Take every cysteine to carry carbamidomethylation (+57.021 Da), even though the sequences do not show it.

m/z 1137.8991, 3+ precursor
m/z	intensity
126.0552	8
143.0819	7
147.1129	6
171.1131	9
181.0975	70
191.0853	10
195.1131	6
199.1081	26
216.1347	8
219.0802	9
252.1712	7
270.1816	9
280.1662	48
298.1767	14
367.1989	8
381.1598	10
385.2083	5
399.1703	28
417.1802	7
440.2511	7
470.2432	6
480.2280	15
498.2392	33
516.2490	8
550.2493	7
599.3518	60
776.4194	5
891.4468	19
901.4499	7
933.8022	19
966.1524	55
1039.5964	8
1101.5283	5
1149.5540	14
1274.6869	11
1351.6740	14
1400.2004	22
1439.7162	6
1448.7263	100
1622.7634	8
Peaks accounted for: 147.1129 -> y1, 171.1131 -> int(PT-CO), 181.0975 -> int(PT-H2O), 191.0853 -> a2, 195.1131 -> int(PP), 199.1081 -> int(PT), 219.0802 -> b2, 280.1662 -> int(PTV-H2O), 298.1767 -> int(PTV), 399.1703 -> b4-H2O, 417.1802 -> b4, 498.2392 -> b5-H2O, 516.2490 -> b5, 550.2493 -> int(PPPEE), 599.3518 -> y5, 1274.6869 -> y10, 1351.6740 -> y22²⁺, 1400.2004 -> y23²⁺, 1439.7162 -> y24-H2O²⁺, 1448.7263 -> y24²⁺
Suggested sequence: SMPTVPPPEELLDCETLIDQYLRDPNLQK
Conf.: 90%
Close rivals: none close
Molecular formula: C149H239N37O50S2
Error: +0.5 ppm
Intensity explained: 68%
Bond coverage: 8 of 28
Organism: Homo sapiens
Measured neutral mass: 3410.675 Da
Residues the ladder does not order: S1-M2, P3-T4, P8-D19, Q20-D24, P25-Q28

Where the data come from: In terms of species, the sample is from Homo sapiens. Sample details: material: kidney tissue; method: LC-MS/MS, Q Exactive HF. These are HCD spectra.